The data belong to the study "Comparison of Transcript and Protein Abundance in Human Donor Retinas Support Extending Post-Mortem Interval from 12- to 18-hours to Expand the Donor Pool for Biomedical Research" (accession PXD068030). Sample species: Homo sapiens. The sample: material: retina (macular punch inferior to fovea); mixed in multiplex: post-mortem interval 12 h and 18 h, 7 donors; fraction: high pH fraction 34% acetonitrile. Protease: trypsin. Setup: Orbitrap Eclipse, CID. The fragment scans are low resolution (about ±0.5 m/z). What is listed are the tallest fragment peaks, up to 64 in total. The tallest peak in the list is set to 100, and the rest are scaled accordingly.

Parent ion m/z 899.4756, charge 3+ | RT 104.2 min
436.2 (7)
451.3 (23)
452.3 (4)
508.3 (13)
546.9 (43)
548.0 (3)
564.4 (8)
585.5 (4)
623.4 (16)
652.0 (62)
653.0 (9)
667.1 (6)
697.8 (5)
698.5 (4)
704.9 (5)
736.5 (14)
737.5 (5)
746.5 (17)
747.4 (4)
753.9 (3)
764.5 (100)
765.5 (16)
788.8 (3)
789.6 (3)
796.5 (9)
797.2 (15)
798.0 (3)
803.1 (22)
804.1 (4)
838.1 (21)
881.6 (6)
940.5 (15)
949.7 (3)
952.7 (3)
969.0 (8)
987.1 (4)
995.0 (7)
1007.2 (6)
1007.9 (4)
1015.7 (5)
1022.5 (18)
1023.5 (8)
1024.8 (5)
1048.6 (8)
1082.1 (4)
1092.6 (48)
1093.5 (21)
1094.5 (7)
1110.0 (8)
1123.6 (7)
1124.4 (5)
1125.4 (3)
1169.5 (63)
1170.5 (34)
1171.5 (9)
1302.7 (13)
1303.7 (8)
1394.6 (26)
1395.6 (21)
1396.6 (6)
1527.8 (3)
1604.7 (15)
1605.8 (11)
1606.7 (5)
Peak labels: y11++ at 764.5, b6 at 1169.5, y9++ at 652.0, y7 at 1092.6, y7++ at 546.9, b6 isotope at 1170.5, b8 at 1394.6, y1 at 451.3, b10++ at 803.1, b8 isotope at 1395.6, y12++ at 838.1, y7 isotope at 1093.5, b5 at 1022.5, b9++ at 746.5, b10 at 1604.7, y4 at 736.5, y9 at 1302.7, b10 isotope at 1605.8, b5 isotope at 1023.5, y15-H2O++ at 1048.6, y2 at 564.4, y9 isotope at 1303.7, b8++ at 697.8, b1 at 452.3, y11 at 1527.8
Leading candidate: (tmtpro)-FMYFEFPQPLPVC(cam)GDIK(tmtpro)
Confidence in the match: 99%
Chemical formula: C116[13C]14H192N22[15N]4O31S2; Theoretical neutral mass: 2695.4039 Da; Intensity explained: 71%; Backbone bonds with an ion: 9 of 16; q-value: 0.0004; Species: Homo sapiens; Measured neutral mass: 2695.405 Da